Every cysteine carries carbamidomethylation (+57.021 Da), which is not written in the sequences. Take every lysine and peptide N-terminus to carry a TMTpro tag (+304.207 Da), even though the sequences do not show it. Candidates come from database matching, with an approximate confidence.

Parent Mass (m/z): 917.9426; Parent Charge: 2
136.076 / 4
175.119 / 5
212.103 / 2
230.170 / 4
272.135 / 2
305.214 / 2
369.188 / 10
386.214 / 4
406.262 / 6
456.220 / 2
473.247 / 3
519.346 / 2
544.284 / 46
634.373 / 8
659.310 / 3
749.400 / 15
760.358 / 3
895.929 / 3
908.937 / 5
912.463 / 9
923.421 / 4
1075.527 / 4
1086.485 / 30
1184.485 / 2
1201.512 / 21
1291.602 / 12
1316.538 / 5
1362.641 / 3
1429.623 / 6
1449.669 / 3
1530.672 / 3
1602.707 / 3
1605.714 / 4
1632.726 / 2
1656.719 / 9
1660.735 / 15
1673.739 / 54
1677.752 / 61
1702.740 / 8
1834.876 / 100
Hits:
- TLDDYYTDASPNR: 0.99
Modifications: only the fixed ones
Calculated monoisotopic mass: 1833.8706 Da
Precursor error: +0.0 ppm
Share of listed intensity explained: 66%
Bond coverage: 11 of 12
From protein: Phospholipase ABHD3 (Abhd3, D4A3D4)
Measured neutral mass: 1833.871 Da
Ion assignments: y1 = 175.119 | y3 = 386.214 | y4 = 473.247 | y5 = 544.284 | y6 = 659.310 | y7 = 760.358 | y8 = 923.421 | y9 = 1086.485 | y10 = 1201.512 | y11 = 1316.538 | y12 = 1429.623 | b1 = 406.262 | b2 = 519.346 | b3 = 634.373 | b4 = 749.400 | b5 = 912.463 | b6 = 1075.527 | b8 = 1291.602 | b9 = 1362.641 | b10 = 1449.669 | y2-NH3 = 272.135 | y3-NH3 = 369.188 | y4-NH3 = 456.220 | y10-NH3 = 1184.485 | p-H2O 2+ = 908.937 | p = 1834.876 | internal PN = 212.103 | immonium Y = 136.076 | cleaved tag = 305.214

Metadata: Species: Rattus norvegicus. Sample details: material: hippocampus; time: young adult (8 weeks old at start); tmt mix: ethanol gavage and water gavage rats; fraction: 13. Proteins were subjected to digestion with trypsin. Analysis was carried out on Q Exactive HF.